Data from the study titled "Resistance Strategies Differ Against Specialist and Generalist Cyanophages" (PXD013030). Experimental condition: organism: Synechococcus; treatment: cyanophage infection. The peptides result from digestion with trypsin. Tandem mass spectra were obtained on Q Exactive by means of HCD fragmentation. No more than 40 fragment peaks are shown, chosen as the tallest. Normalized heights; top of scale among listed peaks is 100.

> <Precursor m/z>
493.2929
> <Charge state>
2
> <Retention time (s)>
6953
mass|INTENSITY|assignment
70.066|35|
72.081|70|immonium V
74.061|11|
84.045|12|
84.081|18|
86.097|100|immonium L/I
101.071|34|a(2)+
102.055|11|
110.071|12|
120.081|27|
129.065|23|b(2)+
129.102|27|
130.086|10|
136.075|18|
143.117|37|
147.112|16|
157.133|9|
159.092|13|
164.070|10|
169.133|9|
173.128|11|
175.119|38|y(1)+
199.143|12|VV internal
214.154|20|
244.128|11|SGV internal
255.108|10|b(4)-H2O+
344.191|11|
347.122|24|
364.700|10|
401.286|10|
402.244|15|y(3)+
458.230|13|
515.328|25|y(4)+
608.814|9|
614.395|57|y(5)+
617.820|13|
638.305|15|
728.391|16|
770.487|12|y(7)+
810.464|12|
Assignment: GASGVVLLNR
Assignment confidence: confident, 99%
Modifications: none; Formula: C42H76N14O13; Cleavages seen: 6 of 9; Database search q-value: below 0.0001; Measured neutral mass: 984.571 Da; Residues whose order the peaks leave open: G1-A2, G4-V5, L8-N9